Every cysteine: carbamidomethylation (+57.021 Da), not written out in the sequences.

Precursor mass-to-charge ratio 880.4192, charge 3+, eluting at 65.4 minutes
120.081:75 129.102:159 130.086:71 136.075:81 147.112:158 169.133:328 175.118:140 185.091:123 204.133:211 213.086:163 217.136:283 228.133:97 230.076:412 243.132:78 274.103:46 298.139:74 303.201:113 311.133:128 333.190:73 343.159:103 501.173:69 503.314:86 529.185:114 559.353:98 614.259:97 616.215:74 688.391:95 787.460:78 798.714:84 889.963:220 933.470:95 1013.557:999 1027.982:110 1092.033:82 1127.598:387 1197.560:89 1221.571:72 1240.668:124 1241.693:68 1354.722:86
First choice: DNLELPSAEHQAIESSQAGVETWK [90%]
Mods: none
Theoretical neutral mass: 2638.2511 Da
Intensity explained: 19%
From protein: Splicing factor ESS-2 homolog (Ess2, O70279)
Protein positions: 197-220
Marked peaks: 129.10 is y1-H2O | 130.09 is y1-NH3 | 147.11 is y1 | 230.08 is b2 | 333.19 is y2 | 343.16 is b3 | 1027.98 is y19++ | 1221.57 is y11

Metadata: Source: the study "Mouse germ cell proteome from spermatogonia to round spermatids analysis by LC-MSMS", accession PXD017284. The sample was sourced from Mus musculus. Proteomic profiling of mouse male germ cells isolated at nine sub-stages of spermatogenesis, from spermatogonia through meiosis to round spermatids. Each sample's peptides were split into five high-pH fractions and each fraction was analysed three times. Sample details: material: male germ cells; fraction: fraction 1. Proteolysis: trypsin. Instrument used: Q Exactive HF. Fragmentation used: HCD.